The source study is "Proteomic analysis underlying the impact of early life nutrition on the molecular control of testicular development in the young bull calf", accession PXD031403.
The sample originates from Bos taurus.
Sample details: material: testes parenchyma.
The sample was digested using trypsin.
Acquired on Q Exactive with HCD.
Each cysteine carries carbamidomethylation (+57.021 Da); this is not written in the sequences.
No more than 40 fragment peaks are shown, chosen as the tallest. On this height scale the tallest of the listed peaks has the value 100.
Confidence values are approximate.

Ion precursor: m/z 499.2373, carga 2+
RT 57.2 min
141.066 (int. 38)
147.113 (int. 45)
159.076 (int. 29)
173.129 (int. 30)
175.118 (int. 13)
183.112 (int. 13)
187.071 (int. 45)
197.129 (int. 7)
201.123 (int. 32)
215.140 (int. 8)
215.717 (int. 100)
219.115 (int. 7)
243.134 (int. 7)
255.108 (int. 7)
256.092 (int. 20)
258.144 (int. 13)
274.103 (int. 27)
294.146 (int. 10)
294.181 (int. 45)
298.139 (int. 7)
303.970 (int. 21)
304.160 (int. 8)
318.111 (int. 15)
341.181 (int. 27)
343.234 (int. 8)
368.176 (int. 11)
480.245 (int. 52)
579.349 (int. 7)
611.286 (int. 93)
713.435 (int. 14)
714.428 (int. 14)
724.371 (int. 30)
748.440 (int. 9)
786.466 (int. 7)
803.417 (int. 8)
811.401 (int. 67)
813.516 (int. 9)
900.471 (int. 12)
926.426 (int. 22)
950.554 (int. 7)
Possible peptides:
1. ADSLMGEFK (prob. 0.99)
Mods: none
Chemical formula: C43H68N10O15S
Calculated mass: 996.4586 Da
Cleavages seen: 7 of 8
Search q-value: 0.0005
From protein: Myoferlin (MYOF, F1N3I4)
Neutral mass: 996.460 Da
Order not fixed by the main ion series: G6-E7
Matched peaks: 147.113 [y_1], 159.076 [a_2], 173.129 [internal-SL-CO], 183.112 [internal-SL-H2O], 187.071 [b_2], 201.123 [internal-SL], 256.092 [b_3-H2O], 274.103 [b_3], 294.181 [y_2], 318.111 [internal-MGE], 480.245 [y_4], 611.286 [y_5], 724.371 [y_6], 811.401 [y_7], 926.426 [y_8]